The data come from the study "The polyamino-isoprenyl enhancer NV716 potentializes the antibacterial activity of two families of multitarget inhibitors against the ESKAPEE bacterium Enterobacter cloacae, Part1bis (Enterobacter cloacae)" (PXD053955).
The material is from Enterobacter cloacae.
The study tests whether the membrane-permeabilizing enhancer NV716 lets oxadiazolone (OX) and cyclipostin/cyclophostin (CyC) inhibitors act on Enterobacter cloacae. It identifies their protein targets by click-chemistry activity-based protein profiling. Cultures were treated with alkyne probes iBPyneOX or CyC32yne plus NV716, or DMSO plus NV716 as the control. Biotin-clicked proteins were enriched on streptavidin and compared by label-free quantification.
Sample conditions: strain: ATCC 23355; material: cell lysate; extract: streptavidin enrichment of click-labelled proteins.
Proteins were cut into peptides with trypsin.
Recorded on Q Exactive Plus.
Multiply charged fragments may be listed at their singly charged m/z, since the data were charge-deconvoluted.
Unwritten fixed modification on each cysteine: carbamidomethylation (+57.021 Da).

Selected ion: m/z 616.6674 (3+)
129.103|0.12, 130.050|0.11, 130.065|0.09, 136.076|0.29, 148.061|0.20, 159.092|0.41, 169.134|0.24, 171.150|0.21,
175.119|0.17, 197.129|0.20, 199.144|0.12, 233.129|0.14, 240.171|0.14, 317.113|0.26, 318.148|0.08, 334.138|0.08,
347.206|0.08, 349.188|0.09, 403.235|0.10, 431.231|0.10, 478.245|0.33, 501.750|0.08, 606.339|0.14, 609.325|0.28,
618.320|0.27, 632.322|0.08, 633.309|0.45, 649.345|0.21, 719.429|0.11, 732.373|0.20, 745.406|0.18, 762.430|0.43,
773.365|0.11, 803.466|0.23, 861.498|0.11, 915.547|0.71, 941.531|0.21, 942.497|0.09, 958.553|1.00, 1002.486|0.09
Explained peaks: 958.553 y8+; 633.309 internal PYGLMA; 762.430 y6+; 478.245 y4+; 136.076 immonium Y; 649.345 y5+; 941.531 y8-NH3+; 745.406 y6-NH3+; 175.119 y1+; 861.498 y7+; 773.365 b8-H2O+; 431.231 internal PYGL; 347.206 y3+; 318.148 internal PYG; 632.322 y5-NH3+
Peptide: GTPYGLMAVPVIK(carb)MATR
P(correct): 40%
Close rivals: none of these [60%]
Neutral mass: 1846.980 Da